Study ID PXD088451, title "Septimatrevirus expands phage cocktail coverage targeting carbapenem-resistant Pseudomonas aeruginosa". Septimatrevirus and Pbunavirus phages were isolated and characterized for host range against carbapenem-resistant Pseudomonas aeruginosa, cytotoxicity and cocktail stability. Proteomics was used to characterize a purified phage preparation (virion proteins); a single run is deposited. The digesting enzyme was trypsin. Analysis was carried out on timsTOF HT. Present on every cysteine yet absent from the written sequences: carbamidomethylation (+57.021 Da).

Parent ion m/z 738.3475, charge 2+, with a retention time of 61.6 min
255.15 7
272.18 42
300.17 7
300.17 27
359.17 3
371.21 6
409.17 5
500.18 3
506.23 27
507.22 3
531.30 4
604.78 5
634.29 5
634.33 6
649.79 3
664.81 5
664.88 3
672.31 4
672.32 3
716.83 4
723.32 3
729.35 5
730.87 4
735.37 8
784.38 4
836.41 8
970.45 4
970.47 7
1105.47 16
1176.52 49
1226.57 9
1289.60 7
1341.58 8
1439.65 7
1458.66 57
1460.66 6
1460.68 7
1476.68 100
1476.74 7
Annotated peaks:
409.17 y(4)
506.23 y(5)
634.33 y(6)
735.37 y(7)
836.41 y(8)
1105.47 y(11)
1176.52 y(12)
1289.60 y(13)
300.17 b(2)
371.21 b(3)
970.47 b(9)
664.81 b(13)(2+)
723.32 b(7)-H2O
272.18 a(2)
729.35 precursor-H2O(2+)
359.17 int PFGG
Candidates, best first:
1) WLAN[Ammonia-loss]GDTTKPFGGE 70%
Measured neutral mass: 1474.680 Da